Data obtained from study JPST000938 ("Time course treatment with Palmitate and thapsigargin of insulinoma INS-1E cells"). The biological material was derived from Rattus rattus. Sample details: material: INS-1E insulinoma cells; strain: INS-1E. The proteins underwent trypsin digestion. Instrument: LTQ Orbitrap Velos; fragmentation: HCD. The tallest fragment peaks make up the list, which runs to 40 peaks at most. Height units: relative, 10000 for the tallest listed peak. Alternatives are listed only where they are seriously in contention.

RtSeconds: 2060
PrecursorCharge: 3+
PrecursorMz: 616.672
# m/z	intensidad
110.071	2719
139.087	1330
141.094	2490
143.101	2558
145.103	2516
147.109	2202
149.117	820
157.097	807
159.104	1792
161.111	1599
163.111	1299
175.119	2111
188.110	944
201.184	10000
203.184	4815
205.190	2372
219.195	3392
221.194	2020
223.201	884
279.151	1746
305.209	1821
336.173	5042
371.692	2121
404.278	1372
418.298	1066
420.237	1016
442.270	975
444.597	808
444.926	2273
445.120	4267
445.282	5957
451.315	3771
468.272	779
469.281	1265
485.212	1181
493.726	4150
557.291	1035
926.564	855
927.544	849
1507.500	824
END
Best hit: [iTRAQ8plex]-HDNAEDALNLK[iTRAQ8plex]
Match probability: 0.99
Formula: C65[13C]14H130N22[15N]2O26 | Calculated monoisotopic mass: 1846.9998 Da | Residues the ladder does not order: E5-D6, A7-L10
Explained peaks: imm(H) at 110.071, b2^2 at 279.151, whole tag at 305.209, b3^2 at 336.173, b4^2 at 371.692, b1 at 442.270, y1 at 451.315, b6-17^2 at 485.212, b6^2 at 493.726, b2 at 557.291